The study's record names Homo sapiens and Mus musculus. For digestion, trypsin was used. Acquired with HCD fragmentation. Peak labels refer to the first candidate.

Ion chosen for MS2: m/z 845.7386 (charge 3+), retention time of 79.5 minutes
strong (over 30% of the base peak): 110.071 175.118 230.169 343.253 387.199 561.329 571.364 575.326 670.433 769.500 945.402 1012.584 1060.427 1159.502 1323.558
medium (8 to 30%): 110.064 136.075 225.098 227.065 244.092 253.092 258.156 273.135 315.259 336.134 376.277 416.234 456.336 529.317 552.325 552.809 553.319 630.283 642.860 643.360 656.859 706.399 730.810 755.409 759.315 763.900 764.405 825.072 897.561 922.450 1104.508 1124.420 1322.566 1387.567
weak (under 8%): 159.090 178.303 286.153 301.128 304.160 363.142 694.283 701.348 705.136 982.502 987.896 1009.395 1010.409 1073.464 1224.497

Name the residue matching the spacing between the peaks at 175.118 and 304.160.
Observed 129.042, residue mass 129.043, matched to glutamate (E).

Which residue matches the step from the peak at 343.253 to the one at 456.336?
The peaks are 113.083 apart, matching leucine or isoleucine (L/I) with residue mass 113.084.

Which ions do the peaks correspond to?
110.071: immonium H; 1012.584: b7; 571.364: b3; 670.433: b4; 769.500: b5; 575.326: b8(2+); 230.169: tag ion; 945.402: y7-CH4SO; 1159.502: y9-CH4SO; 1060.427: y8-CH4SO; 387.199: y3-CH4SO; 1323.558: y10-CH4SO+i; 175.118: y1; 343.253: b1; 1322.566: y10-CH4SO; 225.098: int. DH-CO; 656.859: b9(2+); 897.561: b6; 273.135: int. HY-CO; 630.283: y5-CH4SO; 315.259: a1; 763.900: b11(2+); 456.336: b2; 253.092: int. DH; 1124.420: y8; 136.075: immonium Y; 244.092: int. QD; 706.399: b10(2+); 694.283: y5; 301.128: int. HY; 159.090: immonium W; 286.153: y2-H2O; 1009.395: y7; 304.160: y2

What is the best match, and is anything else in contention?
#1 [TMT6plex]-IIDVVQDHYVDWEQDM[Oxidation]ER | 0.99

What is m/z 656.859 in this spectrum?
The signal at m/z 656.859 corresponds to b9(2+), namely the first 9 residues (IIDVVQDHY), charge 2+.

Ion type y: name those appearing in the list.
y1, y2, y5, y7 and y8.

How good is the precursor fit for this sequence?
The theoretical value, m/z 845.7390, yields a relative error of -0.4 ppm.